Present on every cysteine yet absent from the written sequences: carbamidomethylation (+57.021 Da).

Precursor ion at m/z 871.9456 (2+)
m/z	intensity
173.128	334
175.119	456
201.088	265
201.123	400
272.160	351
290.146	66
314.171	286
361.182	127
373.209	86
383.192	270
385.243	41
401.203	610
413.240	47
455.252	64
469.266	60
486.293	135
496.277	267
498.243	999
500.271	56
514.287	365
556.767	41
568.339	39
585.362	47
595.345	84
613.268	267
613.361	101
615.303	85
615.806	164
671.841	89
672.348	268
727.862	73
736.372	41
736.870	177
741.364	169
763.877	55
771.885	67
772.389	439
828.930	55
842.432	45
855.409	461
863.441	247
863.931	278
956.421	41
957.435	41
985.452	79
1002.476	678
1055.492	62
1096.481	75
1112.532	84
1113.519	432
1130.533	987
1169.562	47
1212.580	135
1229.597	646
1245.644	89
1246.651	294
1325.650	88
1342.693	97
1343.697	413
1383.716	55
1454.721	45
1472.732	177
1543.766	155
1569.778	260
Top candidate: SLAELVQFNKDHADR
Assignment confidence: 0.99
Mods: none
Formula: C75H119N23O25
Calculated monoisotopic mass: 1741.8747 Da
Mass error: +1.1 ppm
Matched intensity: 75%
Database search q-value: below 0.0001
Taxon: Sordaria macrospora
Measured neutral mass: 1741.877 Da
Identified fragments: a2 = 173.128 | y1 = 175.119 | int(AE) = 201.088 | b2 = 201.123 | b3 = 272.160 | y2 = 290.146 | int(LAE) = 314.171 | y3 = 361.182 | a4 = 373.209 | b4-H2O = 383.192 | b4 = 401.203 | int(AELV) = 413.240 | a5 = 486.293 | b5-H2O = 496.277 | y4 = 498.243 | b5 = 514.287 | y9-H2O(2+) = 556.767 | a6 = 585.362 | b6-H2O = 595.345 | y5 = 613.268 | b6 = 613.361 | y10(2+) = 615.303 | y11(2+) = 671.841 | y12-NH3(2+) = 727.862 | y12(2+) = 736.372 | y6 = 741.364 | y13(2+) = 771.885 | y7 = 855.409 | precursor-NH3(2+) = 863.441 | y8-NH3 = 985.452 | y8 = 1002.476 | y9-H2O = 1112.532 | y9-NH3 = 1113.519 | y9 = 1130.533 | y10-NH3 = 1212.580 | y10 = 1229.597 | b11 = 1245.644 | y11-NH3 = 1325.650 | y11 = 1342.693

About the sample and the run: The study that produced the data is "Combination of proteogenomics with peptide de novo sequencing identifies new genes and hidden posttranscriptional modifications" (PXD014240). The sample originates from Sordaria macrospora. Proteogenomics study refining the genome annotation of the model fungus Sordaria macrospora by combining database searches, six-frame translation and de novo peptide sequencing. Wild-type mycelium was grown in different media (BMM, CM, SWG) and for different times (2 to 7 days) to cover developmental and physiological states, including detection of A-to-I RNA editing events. Conditions of this sample: strain: R19027 (wild type); genotype: wild type; genome: PRJNA391581; material: mycelium; time: 7 days; medium: BMM liquid medium; method: trypsin digestion, pH 8. The protease used was trypsin.